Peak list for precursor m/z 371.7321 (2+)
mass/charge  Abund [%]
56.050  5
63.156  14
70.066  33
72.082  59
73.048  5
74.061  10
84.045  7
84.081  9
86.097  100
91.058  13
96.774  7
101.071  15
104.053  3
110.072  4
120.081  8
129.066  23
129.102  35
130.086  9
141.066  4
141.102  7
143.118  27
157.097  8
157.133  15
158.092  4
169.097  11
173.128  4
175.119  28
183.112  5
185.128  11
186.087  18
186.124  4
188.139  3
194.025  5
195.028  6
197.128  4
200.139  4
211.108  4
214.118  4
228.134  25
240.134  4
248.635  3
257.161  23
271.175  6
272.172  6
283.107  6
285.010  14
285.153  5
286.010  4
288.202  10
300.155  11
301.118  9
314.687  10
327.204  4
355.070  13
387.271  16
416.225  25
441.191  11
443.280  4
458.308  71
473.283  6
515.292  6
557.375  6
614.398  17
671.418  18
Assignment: [Carbamidomethyl]-AGLGVIR 80%
Peaks accounted for: 72.082 V immonium | 86.097 L/I immonium | 101.071 a1 | 129.066 b1 | 158.092 a2 | 175.119 y1 | 186.087 b2 | 228.134 internal-GLG | 271.175 a3 | 288.202 y2 | 327.204 internal-GLGV | 387.271 y3 | 557.375 y5 | 614.398 y6

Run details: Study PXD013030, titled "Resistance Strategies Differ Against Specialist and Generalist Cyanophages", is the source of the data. Sample conditions: organism: Synechococcus; treatment: cyanophage infection. Protease used: trypsin. Acquisition details: instrument Q Exactive, fragmentation HCD.